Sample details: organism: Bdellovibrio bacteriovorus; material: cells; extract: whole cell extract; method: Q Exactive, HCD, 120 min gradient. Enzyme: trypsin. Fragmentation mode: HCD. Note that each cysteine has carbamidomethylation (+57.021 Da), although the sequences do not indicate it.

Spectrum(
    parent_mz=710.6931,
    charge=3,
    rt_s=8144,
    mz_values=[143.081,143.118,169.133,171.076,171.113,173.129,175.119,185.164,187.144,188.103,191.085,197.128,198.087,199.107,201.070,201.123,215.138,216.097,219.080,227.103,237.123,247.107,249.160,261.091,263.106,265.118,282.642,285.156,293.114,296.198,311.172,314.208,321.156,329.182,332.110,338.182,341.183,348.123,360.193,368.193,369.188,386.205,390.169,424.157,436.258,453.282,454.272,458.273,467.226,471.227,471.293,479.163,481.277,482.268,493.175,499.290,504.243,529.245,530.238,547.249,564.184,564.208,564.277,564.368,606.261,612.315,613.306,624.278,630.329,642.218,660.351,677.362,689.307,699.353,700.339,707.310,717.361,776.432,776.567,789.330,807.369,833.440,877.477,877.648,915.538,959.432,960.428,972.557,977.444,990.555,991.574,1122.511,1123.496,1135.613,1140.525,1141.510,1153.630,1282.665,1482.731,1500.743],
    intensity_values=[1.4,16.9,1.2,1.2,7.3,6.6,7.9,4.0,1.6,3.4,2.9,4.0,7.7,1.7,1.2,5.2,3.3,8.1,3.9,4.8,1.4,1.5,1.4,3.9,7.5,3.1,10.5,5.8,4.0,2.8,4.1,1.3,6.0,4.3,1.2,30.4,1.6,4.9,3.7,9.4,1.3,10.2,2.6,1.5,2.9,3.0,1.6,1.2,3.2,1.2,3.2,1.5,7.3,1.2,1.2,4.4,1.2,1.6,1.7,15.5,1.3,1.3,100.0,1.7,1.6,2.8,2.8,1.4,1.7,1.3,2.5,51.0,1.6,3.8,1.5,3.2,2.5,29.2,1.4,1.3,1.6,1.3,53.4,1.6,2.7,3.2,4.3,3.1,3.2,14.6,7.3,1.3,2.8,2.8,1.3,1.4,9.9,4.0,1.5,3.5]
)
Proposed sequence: GINTLMSMEYLTVIPEYR
Confidence in the match: almost certain, 99%
Modified residues: none
Chemical formula: C95H152N22O29S2
Calculated mass: 2129.0537 Da
Error: +1.8 ppm
Matched intensity: 86%
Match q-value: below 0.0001
Observed mass: 2129.057 Da
Order not fixed by the main ion series: G1-I2
Matched peaks:
a2: 143.118
b2: 171.113
int TV-CO: 173.129
y1: 175.119
int TL-CO: 187.144
int NT-CO: 188.103
int MS-CO: 191.085
int TL-H2O: 197.128
int NT-H2O: 198.087
int PE-CO: 199.107
int MS-H2O: 201.070
int TV: 201.123
int TL: 215.138
int NT: 216.097
int MS: 219.080
int PE: 227.103
int ME: 261.091
int EY-CO: 265.118
y4(2+): 282.642
b3: 285.156
int EY: 293.114
int LTV-H2O: 296.198
int INT-H2O: 311.172
int LTV: 314.208
y2-NH3: 321.156
int INT: 329.182
y2: 338.182
int SME: 348.123
b4-H2O: 368.193
b4: 386.205
int PEY: 390.169
int MEY: 424.157
y3: 467.226
a5: 471.293
int MSME: 479.163
b5-H2O: 481.277
b5: 499.290
y4-NH3: 547.249
y4: 564.277
b6-H2O: 612.315
b6-NH3: 613.306
b6: 630.329
y5: 677.362
b7-H2O: 699.353
b7-NH3: 700.339
b7: 717.361
y6: 776.432
y7: 877.477
b9-H2O: 959.432
y8-H2O: 972.557
b9: 977.444
y8: 990.555
y9-H2O: 1135.613
y9: 1153.630
y10: 1282.665
y12-H2O: 1482.731
y12: 1500.743